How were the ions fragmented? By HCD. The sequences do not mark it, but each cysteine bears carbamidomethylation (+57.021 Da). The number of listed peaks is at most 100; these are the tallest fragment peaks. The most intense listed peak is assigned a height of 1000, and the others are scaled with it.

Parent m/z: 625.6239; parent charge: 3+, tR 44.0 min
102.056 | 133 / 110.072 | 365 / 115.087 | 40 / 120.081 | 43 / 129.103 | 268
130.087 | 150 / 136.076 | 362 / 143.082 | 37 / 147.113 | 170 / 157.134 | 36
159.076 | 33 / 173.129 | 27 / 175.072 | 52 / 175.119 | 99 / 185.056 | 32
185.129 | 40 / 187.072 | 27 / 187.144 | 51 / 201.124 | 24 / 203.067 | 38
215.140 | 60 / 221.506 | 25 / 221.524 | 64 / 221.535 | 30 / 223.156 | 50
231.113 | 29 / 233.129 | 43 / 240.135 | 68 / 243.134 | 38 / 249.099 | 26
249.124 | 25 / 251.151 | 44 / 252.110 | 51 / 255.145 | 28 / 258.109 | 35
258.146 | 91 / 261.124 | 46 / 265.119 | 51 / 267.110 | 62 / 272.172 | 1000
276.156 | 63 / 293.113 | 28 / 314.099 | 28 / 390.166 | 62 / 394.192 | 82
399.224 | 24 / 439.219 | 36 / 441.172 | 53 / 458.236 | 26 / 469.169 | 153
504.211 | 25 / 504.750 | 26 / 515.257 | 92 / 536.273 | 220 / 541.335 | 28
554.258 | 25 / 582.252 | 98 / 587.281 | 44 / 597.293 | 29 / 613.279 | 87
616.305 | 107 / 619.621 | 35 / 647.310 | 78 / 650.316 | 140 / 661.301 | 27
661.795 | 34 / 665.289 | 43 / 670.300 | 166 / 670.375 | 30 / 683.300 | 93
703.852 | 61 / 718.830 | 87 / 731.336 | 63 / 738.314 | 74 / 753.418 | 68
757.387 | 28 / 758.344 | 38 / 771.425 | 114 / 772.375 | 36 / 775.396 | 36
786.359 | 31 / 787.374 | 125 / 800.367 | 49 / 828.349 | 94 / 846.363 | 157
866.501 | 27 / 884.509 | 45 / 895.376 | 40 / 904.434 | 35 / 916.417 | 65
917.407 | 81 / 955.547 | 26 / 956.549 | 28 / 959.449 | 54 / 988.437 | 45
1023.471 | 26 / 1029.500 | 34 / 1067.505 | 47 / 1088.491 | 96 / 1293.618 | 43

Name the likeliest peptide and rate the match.
N[+0.9840]SEHITYLEHNPYEK
Confidence in the match: 0.99

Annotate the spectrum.
102.056 imm E | 110.072 imm H | 129.103 y1-H2O | 130.087 y1-NH3 | 136.076 imm Y | 147.113 y1 | 175.072 a2 | 185.056 b2-H2O | 187.144 int IT-CO | 203.067 b2 | 215.140 int IT | 223.156 int HI-CO | 233.129 int PY-CO | 243.134 int LE | 249.099 int EH-H2O | 251.151 int HI | 252.110 int HN | 258.146 y2-H2O | 261.124 int PY | 265.119 int TY | 267.110 int EH | 276.156 y2 | 293.113 int YE | 314.099 b3-H2O | 390.166 int PYE | 394.192 y6++ | 439.219 y3 | 441.172 a4 | 469.169 b4 | 504.211 int NPYE | 515.257 y8++ | 536.273 y4 | 554.258 a5 | 582.252 b5 | 587.281 y14+++ | 613.279 b10++ | 619.621 p-H2O+++ | 647.310 y10++ | 650.316 y5 | 661.301 b11-H2O++ | 665.289 b6-H2O | 670.300 b11++ | 683.300 b6 | 703.852 y11++ | 718.830 b12++ | 772.375 y12++ | 787.374 y6 | 828.349 b7-H2O | 846.363 b7 | 916.417 y7 | 959.449 b8 | 1029.500 y8 | 1088.491 b9 | 1293.618 y10